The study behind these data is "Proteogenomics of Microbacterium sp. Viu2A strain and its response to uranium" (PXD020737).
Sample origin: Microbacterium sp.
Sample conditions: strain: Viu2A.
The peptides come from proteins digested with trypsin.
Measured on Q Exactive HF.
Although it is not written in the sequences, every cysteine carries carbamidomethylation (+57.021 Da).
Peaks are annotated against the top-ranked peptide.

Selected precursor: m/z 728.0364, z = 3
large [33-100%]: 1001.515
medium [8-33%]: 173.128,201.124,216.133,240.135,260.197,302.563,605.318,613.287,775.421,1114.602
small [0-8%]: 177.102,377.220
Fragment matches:
ion	m/z
y9	1001.515
a2	173.128
b2	201.124
b3-H2O	240.135
int SK	216.133
y2	260.197
int PEGLTD	613.287
y7	775.421
y5	605.318
y10	1114.602
Candidate: LSGFGDFESKLPEGLTDELK
How sure: 90%
Also possible: none found
Chemical formula: C98H152N22O34; Precursor mass error: +1.5 ppm; Bond coverage: 6 of 19; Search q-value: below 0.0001; Observed mass: 2181.087 Da